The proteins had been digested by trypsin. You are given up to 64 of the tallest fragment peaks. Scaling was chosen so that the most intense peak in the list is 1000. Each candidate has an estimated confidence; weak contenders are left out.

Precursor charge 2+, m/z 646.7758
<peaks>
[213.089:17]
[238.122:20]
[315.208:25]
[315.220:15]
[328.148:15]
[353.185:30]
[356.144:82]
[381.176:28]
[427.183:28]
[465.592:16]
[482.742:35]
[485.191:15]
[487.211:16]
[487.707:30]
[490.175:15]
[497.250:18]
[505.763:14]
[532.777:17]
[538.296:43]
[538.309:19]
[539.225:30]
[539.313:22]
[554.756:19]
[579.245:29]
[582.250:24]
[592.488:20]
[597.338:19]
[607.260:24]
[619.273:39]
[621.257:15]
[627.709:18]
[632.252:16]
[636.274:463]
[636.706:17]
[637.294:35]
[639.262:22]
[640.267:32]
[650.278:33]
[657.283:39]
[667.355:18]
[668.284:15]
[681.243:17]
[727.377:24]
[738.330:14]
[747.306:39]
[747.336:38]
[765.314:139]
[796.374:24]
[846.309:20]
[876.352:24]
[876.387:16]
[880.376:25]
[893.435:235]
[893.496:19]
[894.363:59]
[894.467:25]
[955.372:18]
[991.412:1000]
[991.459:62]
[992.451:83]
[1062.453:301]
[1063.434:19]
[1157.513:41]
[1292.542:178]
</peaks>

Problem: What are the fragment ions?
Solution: y3 +PAK 315.208; y5 +GS(ph) 539.225; y6 +P 636.274; y7 +E 765.314; y8 +E 894.363; y9 +P 991.412; y10 +A 1062.453; y11 2+ +T 582.250; b6 657.283; y6-H3PO4 538.296; y7-H2O 747.306; y8-H3PO4 796.374; y8-H2O 876.352; y9-H3PO4 893.435; y9-H2O 2+ 487.211; y10-H3PO4 2+ 482.742; b2-H2O 213.089; b4-H2O 381.176; b6-H2O 639.262; b9-H3PO4 880.376; precursor 1292.542; int. PEE 356.144; int. APEE 427.183

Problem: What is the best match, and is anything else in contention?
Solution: ETAPEEPGS(ph)PAK [confident]

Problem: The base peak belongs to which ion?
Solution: Ion y9 is the peak at m/z 991.412: the last 9 residues (PEEPGSPAK), charge 1+.

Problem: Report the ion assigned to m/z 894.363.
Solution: The signal at m/z 894.363 is annotated y8: the last 8 residues (EEPGSPAK), charge 1+.